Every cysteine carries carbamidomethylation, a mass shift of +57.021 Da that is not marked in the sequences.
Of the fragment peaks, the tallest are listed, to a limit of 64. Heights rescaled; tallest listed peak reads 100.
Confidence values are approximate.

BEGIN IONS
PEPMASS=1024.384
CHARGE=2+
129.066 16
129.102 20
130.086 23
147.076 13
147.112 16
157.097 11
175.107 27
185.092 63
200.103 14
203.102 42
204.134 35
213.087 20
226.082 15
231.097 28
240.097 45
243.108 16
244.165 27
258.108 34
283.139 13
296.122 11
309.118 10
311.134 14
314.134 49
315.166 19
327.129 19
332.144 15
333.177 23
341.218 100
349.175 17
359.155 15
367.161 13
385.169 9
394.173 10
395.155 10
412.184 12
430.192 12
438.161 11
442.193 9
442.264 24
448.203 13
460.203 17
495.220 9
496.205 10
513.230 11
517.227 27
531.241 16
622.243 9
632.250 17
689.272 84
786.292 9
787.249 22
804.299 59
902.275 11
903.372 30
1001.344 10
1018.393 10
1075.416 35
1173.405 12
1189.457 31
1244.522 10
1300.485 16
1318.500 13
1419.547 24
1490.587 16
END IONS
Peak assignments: 147.112 = y1+ | 204.134 = y2+ | 333.177 = y3+ | 448.203 = y4+ | 787.249 = y7+ | 902.275 = y8+ | 1001.344 = y9+ | 203.102 = b2+ | 332.144 = b3+ | 460.203 = b4+ | 531.241 = b5+ | 129.102 = y1-H2O+ | 130.086 = y1-NH3+ | 315.166 = y3-H2O+ | 430.192 = y4-H2O+ | 517.227 = y5-H3PO4+ | 632.250 = y6-H3PO4+ | 689.272 = y7-H3PO4+ | 804.299 = y8-H3PO4+ | 903.372 = y9-H3PO4+ | 1018.393 = y10-H3PO4+ | 1075.416 = y11-H3PO4+ | 1189.457 = y12-H3PO4+ | 1318.500 = y13-H3PO4+ | 1419.547 = y14-H3PO4+ | 1490.587 = y15-H3PO4+ | 185.092 = b2-H2O+ | 314.134 = b3-H2O+ | 442.193 = b4-H2O+ | 513.230 = b5-H2O+ | 175.107 = a2+ | 200.103 = int(QA) | 213.087 = int(TE-H2O) | 231.097 = int(TE) | 240.097 = int(EQ-H2O) | 258.108 = int(EQ) | 359.155 = int(TEQ)
Potential peptides:
1. TTEQATENGDVDGDS(ph)DEGK (98%)
Calculated monoisotopic mass: 2046.7539 Da
Intensity explained: 68%
Backbone bonds with an ion: 11 of 18
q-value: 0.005
Observed mass: 2046.753 Da

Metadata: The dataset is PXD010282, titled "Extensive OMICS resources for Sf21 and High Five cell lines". Species listed for the study: Spodoptera frugiperda and Trichoplusia ni. Sample conditions: strain: Sf21; material: cells; extract: tryptic peptides, high pH reversed-phase prefractionated; method: MaxQuant Andromeda peak list, HCD FTMS. The digesting enzyme was trypsin. The peak lists were processed by MaxQuant, which moves fragments of known charge to their 1+ m/z.